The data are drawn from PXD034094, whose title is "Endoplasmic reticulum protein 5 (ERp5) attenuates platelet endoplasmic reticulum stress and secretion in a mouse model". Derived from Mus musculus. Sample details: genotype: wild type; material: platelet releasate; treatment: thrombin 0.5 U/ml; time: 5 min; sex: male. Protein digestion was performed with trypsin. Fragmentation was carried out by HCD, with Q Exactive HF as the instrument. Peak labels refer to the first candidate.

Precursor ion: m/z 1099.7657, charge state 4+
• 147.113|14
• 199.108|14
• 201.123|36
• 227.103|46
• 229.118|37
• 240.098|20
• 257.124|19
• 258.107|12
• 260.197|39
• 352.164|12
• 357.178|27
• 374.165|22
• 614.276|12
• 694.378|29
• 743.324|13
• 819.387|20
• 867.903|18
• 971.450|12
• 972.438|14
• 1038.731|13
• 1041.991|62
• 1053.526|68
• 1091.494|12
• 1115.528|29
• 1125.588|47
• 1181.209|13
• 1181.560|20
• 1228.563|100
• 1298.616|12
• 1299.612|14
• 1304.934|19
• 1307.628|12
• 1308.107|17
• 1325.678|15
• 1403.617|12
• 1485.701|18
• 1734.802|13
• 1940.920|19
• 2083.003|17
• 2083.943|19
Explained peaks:
147.113 → y(1)+
260.197 → y(2)+
694.378 → y(6)+
1053.526 → y(9)+
1325.678 → y(12)+
1485.701 → y(13)+
1041.991 → y(18)++
1115.528 → y(19)++
1228.563 → y(21)++
819.387 → y(21)+++
229.118 → b(2)+
357.178 → b(3)+
614.276 → b(5)+
743.324 → b(6)+
1125.588 → b(9)+
1940.920 → b(17)+
1298.616 → y(23)-H2O++
201.123 → a(2)+
199.108 → internal-TP
227.103 → internal-PE
240.098 → internal-EQ-H2O
257.124 → internal-QQ
258.107 → internal-EQ
Interpretation: VEQQEEILRPDTTDQGTPEFPEEELC(cam)SGKPFDAFTDLK
Confidence: 0.90
Molecular formula: C191H291N47O70S | Mass error: -0.9 ppm | Matched intensity: 73% | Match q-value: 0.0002 | Source protein: Vitronectin (Vtn, P29788) | Protein's organism: Mus musculus | Neutral mass: 4395.034 Da